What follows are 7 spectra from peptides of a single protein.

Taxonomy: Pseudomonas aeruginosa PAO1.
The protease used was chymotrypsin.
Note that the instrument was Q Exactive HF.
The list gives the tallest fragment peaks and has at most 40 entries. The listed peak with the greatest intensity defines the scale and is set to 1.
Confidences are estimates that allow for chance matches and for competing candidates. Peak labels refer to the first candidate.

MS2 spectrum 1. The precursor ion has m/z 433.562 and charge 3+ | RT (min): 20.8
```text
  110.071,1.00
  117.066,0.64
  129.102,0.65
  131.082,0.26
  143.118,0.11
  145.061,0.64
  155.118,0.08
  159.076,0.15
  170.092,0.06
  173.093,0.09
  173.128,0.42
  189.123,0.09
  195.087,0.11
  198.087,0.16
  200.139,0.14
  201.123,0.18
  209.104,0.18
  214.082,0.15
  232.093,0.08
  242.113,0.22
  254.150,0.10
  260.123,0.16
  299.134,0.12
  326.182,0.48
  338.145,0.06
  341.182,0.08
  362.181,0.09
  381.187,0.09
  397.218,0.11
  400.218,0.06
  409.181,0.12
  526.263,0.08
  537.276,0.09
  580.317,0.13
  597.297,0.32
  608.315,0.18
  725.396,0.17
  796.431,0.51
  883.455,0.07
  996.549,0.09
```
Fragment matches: [(189.123, "y2"), (326.182, "y3"), (397.218, "y4"), (526.263, "y5"), (597.297, "y6"), (725.396, "y7"), (796.431, "y8"), (996.549, "y10"), (145.061, "b2"), (232.093, "b3"), (214.082, "b3-H2O"), (117.066, "a2"), (131.082, "int SA-CO"), (159.076, "int SA"), (173.093, "int AT"), (173.128, "int TV-CO"), (195.087, "int HG"), (200.139, "int AK"), (201.123, "int TV"), (209.104, "int AH"), (242.113, "int SAT-H2O"), (260.123, "int SAT"), (338.145, "int EAH"), (400.218, "int AKAE"), (409.181, "int AEAH"), (110.071, "immonium H")]
Rank 1: SGSATVAKAEAHGL
Confidence: firm

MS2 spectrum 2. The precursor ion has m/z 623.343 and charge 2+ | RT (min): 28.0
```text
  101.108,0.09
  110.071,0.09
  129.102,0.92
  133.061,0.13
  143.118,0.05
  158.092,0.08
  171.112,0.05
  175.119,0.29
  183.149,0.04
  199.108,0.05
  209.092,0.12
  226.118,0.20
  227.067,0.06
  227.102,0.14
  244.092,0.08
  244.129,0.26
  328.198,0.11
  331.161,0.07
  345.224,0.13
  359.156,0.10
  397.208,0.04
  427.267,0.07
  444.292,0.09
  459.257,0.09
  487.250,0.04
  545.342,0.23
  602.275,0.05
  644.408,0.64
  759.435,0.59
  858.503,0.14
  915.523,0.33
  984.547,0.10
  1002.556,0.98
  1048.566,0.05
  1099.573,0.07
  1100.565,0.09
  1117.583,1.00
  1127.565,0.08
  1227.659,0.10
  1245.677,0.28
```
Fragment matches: [(175.119, "y1"), (345.224, "y3"), (444.292, "y4"), (545.342, "y5"), (644.408, "y6"), (759.435, "y7"), (858.503, "y8"), (915.523, "y9"), (1002.556, "y10"), (1117.583, "y11"), (244.129, "b2"), (331.161, "b3"), (487.250, "b5"), (602.275, "b6"), (158.092, "y1-NH3"), (328.198, "y3-NH3"), (427.267, "y4-NH3"), (984.547, "y10-H2O"), (1099.573, "y11-H2O"), (1100.565, "y11-NH3"), (226.118, "b2-H2O"), (227.102, "b2-NH3"), (101.108, "a1"), (459.257, "a5"), (1245.677, "precursor"), (143.118, "int GL-CO"), (171.112, "int GL"), (359.156, "int DSGV")]
Rank 1: KDSGVDVTVGLR
Confidence: firm

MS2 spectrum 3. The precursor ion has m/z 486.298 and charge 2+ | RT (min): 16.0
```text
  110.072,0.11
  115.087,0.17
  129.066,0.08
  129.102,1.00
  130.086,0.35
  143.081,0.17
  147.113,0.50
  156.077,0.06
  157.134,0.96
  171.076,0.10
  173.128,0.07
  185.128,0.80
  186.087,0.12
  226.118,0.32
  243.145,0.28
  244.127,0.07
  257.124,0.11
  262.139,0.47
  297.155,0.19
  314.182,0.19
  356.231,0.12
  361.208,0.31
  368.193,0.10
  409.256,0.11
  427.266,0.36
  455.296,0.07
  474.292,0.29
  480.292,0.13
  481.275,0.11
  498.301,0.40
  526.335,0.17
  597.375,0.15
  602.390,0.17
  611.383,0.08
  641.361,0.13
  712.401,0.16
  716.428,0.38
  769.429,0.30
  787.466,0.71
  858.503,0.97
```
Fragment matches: [(147.113, "y1"), (262.139, "y2"), (361.208, "y3"), (474.292, "y4"), (602.390, "y5"), (716.428, "y6"), (787.466, "y7"), (858.503, "y8"), (185.128, "b2"), (498.301, "b5"), (611.383, "b6"), (129.102, "y1-H2O"), (130.086, "y1-NH3"), (244.127, "y2-H2O"), (480.292, "b5-H2O"), (481.275, "b5-NH3"), (157.134, "a2"), (115.087, "int AA-CO"), (143.081, "int AA"), (186.087, "int AN"), (243.145, "int NK"), (257.124, "int AAN"), (314.182, "int ANK"), (356.231, "int NKI"), (427.266, "int ANKI"), (455.296, "int NKIV")]
Rank 1: IAANKIVDK
Confidence: firm

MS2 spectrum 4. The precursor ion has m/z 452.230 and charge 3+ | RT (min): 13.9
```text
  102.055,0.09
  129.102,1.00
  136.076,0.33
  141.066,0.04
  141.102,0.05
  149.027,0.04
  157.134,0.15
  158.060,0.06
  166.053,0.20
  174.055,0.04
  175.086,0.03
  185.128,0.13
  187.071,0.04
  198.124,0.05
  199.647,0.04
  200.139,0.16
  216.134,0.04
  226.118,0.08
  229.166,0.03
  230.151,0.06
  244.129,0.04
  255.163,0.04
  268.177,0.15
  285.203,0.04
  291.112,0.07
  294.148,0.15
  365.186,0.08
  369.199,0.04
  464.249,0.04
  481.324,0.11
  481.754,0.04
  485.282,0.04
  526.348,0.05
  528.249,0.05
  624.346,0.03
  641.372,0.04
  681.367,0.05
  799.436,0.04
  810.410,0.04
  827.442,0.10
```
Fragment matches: [(166.053, "y1"), (294.148, "y2"), (365.186, "y3"), (528.249, "y4"), (285.203, "b2"), (199.647, "b3^2"), (526.348, "b4"), (641.372, "b5"), (827.442, "b7"), (230.151, "y2-CH4SO"), (464.249, "y4-CH4SO"), (268.177, "b2-NH3"), (255.163, "b4-NH3^2"), (624.346, "b5-NH3"), (681.367, "b6-NH3"), (810.410, "b7-NH3"), (102.055, "immonium E"), (136.076, "immonium Y")]
Rank 1: KRIQDGEYAKM[Oxidation]
Confidence: firm

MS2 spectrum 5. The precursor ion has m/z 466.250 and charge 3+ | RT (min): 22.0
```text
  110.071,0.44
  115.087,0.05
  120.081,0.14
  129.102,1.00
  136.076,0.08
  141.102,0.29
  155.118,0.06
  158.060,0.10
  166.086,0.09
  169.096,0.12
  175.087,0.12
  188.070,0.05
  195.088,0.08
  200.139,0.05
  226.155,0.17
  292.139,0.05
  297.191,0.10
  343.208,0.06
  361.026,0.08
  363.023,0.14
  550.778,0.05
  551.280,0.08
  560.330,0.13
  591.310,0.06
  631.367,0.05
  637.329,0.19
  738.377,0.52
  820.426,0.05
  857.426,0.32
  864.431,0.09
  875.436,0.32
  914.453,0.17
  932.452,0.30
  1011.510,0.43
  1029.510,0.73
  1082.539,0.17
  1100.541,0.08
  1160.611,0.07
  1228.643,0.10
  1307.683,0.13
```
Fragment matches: [(166.086, "y1"), (637.329, "y5"), (738.377, "y6"), (875.436, "y7"), (932.452, "y8"), (1029.510, "y9"), (1100.541, "y10"), (550.778, "y10^2"), (1228.643, "y11"), (169.096, "b2"), (297.191, "b3"), (857.426, "y7-H2O"), (914.453, "y8-H2O"), (1082.539, "y10-H2O"), (1307.683, "y12-H2O"), (141.102, "a2"), (195.088, "int GH"), (200.139, "int KA"), (226.155, "int PK"), (292.139, "int PGH"), (343.208, "int VRS"), (110.071, "immonium H"), (120.081, "immonium F")]
Rank 1: APKAPGHTVRSEF
Confidence: firm

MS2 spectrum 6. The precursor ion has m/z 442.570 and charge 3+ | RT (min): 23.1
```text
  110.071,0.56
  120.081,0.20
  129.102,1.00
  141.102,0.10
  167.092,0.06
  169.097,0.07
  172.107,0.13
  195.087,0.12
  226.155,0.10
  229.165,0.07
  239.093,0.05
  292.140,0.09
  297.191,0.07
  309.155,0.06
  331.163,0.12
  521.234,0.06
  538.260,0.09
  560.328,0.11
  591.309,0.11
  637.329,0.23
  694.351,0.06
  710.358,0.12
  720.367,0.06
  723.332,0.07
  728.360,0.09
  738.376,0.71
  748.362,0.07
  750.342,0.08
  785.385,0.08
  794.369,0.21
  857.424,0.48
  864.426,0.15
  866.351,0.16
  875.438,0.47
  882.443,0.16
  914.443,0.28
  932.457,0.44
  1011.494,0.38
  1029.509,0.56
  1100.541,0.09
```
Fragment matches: [(538.260, "y4"), (637.329, "y5"), (738.376, "y6"), (875.438, "y7"), (932.457, "y8"), (1029.509, "y9"), (1100.541, "y10"), (226.155, "b2"), (297.191, "b3"), (521.234, "y4-NH3"), (720.367, "y6-H2O"), (857.424, "y7-H2O"), (914.443, "y8-H2O"), (1011.494, "y9-H2O"), (141.102, "int AP-CO"), (167.092, "int GH-CO"), (169.097, "int AP"), (195.087, "int GH"), (292.140, "int PGH"), (110.071, "immonium H"), (120.081, "immonium F")]
Rank 1: PKAPGHTVRSEF
Confidence: firm

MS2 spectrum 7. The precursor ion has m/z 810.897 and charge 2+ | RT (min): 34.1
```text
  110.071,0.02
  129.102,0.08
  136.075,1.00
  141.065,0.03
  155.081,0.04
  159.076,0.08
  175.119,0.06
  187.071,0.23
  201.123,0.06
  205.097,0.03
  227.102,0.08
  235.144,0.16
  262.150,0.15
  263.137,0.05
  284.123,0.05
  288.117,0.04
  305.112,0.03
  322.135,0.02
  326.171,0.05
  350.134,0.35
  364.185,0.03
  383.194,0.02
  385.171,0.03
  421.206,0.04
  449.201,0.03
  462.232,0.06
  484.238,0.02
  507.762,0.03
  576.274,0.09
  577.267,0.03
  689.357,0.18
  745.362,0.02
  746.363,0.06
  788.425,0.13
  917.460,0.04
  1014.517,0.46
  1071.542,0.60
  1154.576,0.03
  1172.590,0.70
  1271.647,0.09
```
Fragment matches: [(175.119, "y1"), (262.150, "y2"), (462.232, "y4"), (576.274, "y5"), (689.357, "y6"), (788.425, "y7"), (917.460, "y8"), (1014.517, "y9"), (507.762, "y9^2"), (1071.542, "y10"), (1172.590, "y11"), (1271.647, "y12"), (187.071, "b2"), (350.134, "b3"), (449.201, "b4"), (1154.576, "y11-H2O"), (159.076, "a2"), (322.135, "a3"), (421.206, "a4"), (155.081, "int GP"), (201.123, "int VT"), (227.102, "int PE"), (235.144, "int YV-CO"), (263.137, "int YV"), (284.123, "int GPE"), (288.117, "int AES"), (326.171, "int PEV"), (364.185, "int YVT"), (383.194, "int GPEV"), (385.171, "int TGPE"), (136.075, "immonium Y")]
Rank 1: GEYVTGPEVINAESR
Confidence: firm

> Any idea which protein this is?
Ketol-acid reductoisomerase (NADP(+)) (ilvC, Q9HVA2).

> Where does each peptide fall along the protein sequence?
KDSGVDVTVGLR (36-47), SGSATVAKAEAHGL (48-61), APKAPGHTVRSEF (128-140), PKAPGHTVRSEF (129-140), GEYVTGPEVINAESR (257-271), KRIQDGEYAKM (279-289), IAANKIVDK (327-335).

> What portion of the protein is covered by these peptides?
22% (74 of 338 residues).